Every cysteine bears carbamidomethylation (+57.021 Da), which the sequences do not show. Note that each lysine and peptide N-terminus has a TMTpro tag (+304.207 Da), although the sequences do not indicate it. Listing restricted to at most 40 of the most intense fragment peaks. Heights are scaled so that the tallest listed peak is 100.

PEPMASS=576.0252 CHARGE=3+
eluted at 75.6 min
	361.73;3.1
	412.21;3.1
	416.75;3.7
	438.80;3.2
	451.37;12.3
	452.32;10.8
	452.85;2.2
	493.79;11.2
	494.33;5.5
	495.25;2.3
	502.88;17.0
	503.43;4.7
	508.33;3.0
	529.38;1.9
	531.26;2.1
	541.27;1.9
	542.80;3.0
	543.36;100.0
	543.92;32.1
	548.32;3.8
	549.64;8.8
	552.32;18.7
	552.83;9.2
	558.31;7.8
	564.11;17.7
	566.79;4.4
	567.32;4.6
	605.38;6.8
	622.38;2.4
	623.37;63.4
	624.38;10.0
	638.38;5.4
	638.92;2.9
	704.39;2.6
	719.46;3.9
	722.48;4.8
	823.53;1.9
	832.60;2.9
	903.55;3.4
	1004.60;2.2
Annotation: 451.37 [y1 +K] | 508.33 [y2 +G] | 623.37 [y3 +D] | 722.48 [y4 +V] | 361.73 [y4 2+] | 823.53 [y5 +T] | 412.21 [y5 2+] | 719.46 [b4] | 832.60 [b5 +I] | 416.75 [b5 2+] | 903.55 [b6 +A] | 1004.60 [b7 +T] | 502.88 [b7 2+] | 552.32 [b8 2+ +V] | 638.38 [b10 2+ +DG] | 605.38 [y3-H2O] | 704.39 [y4-H2O] | 438.80 [y6-H2O 2+] | 493.79 [b7-H2O 2+] | 543.36 [b8-H2O 2+] | 624.38 [y3 isotope]
Top hit: TLTVIATVDGK
Match probability: 99%
Calculated mass: 1725.0533 Da; Precursor error: +0.3 ppm; Neutral mass: 1725.054 Da

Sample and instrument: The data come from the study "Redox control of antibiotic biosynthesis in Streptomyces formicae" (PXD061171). The sample analysed here came from Streptomyces formicae. The sample: material: whole-cell biomass; medium: SFM agar; time: 5 days growth. Digested with trypsin. Peptides were fragmented with CID and the spectra were recorded on Orbitrap Eclipse. Fragment masses are of low resolution, good to about 0.5 m/z.